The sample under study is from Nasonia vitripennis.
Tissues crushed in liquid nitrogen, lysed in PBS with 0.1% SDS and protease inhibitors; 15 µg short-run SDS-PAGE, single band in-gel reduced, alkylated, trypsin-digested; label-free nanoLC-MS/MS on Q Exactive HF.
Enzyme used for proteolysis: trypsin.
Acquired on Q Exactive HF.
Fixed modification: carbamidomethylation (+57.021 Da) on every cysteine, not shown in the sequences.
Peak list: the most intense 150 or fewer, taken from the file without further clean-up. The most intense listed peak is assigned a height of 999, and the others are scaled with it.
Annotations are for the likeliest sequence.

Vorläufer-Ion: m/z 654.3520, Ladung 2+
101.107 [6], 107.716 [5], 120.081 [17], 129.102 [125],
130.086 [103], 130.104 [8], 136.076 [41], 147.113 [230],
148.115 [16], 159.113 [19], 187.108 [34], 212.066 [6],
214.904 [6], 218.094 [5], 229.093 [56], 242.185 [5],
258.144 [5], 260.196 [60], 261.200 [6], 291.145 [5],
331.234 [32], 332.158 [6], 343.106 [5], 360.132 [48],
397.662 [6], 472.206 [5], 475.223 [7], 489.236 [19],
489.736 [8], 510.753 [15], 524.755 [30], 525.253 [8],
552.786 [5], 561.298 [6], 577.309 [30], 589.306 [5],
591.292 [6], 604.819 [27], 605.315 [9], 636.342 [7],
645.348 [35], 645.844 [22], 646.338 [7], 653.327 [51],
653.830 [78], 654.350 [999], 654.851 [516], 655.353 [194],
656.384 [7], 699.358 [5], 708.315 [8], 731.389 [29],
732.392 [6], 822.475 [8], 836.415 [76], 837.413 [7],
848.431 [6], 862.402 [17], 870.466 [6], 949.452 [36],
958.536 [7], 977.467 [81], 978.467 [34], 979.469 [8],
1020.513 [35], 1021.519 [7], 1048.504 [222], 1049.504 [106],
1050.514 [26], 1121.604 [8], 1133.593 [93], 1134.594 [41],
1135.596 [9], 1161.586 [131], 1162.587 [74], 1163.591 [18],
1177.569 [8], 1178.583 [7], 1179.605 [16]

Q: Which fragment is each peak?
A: 101.107 Imm-K; 129.102 y1-H2O; 130.086 y1-NH3; 130.104 y1-H2O iso1; 136.076 Imm-Y; 147.113 y1; 148.115 y1 iso1; 159.113 a2; 187.108 b2; 242.185 y2-H2O; 260.196 y2; 261.200 y2 iso1; 331.234 y3; 332.158 b3-H2O; 472.206 internal-PSSEA; 489.236 b9++; 489.736 b9++ iso1; 524.755 b10++; 525.253 b10++ iso1; 552.786 y10-NH3++; 561.298 y10++; 577.309 b5; 604.819 y11++; 605.315 y11++ iso1; 645.348 prec-H2O++; 645.844 prec-H2O++ iso1; 654.350 prec++; 654.851 prec++ iso1; 655.353 prec++ iso2; 731.389 y7; 732.392 y7 iso1; 848.431 b8; 870.466 y8-NH3; 958.536 y9; 977.467 b9; 978.467 b9 iso1; 979.469 b9 iso2; 1020.513 a10; 1021.519 a10 iso1; 1048.504 b10; 1049.504 b10 iso1; 1050.514 b10 iso2; 1121.604 y10; 1133.593 a11; 1134.594 a11 iso1; 1135.596 a11 iso2; 1161.586 b11; 1162.587 b11 iso1; 1163.591 b11 iso2

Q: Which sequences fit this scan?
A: VSYARPSSEAIK 99%

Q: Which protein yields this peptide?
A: RRM domain-containing protein (A0A7M7PZF6), residues 122 to 133 (other genes whose proteins hold it: 30).

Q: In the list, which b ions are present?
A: b2, b5, b8, b9, b10 and b11.

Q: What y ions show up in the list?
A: y1, y2, y3, y7, y9, y10 and y11.